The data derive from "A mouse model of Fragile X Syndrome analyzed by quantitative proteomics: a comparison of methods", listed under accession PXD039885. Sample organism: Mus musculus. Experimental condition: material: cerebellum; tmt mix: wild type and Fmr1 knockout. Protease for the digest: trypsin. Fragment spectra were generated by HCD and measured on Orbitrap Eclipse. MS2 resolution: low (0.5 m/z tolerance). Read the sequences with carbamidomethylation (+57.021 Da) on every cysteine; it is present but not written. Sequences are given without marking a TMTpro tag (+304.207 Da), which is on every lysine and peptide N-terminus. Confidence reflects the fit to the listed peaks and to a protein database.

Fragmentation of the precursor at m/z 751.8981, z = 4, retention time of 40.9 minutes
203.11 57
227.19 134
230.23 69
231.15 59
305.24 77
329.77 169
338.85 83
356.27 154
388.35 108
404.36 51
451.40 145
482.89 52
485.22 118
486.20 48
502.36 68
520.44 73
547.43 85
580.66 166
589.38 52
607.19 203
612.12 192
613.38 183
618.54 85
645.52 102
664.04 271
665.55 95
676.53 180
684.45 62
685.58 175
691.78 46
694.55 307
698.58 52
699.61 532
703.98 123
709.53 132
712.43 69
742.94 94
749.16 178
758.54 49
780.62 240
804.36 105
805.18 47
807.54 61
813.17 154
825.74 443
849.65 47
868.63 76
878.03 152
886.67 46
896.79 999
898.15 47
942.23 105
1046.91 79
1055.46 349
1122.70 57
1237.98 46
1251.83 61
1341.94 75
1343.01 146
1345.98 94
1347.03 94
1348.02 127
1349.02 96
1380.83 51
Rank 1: SQSSMAPEEEQVANKAEEK - 99%
Chemical formula: C108[13C]21H213N27[15N]6O45S; Monoisotopic mass: 3003.5641 Da; Error: -0.3 ppm; Explained intensity: 58%; Bonds covered: 15 of 18; Protein match: SWI/SNF-related matrix-associated actin-dependent regulator of chromatin subfamily E member 1 (Smarce1, O54941); Location: 314-332; Protein's organism: Mus musculus
Peak annotations: y1+ (451.40), y2+ (580.66), y3+ (709.53), y4+ (780.62), y5++ (607.19), y6++ (664.04), y7++ (699.61), y8++ (749.16), y9++ (813.17), y11++ (942.23), y13++ (1055.46), y13+++ (703.98), b2+ (520.44), b4+ (694.55), b5+ (825.74), b8+ (1122.70), b9+ (1251.83), b10+ (1380.83), b2-H2O+ (502.36), b3-H2O+ (589.38), b4-H2O+ (676.53), b5-H2O+ (807.54), y9-H2O++ or b12++ (804.36), b6+ or b14++ (896.79)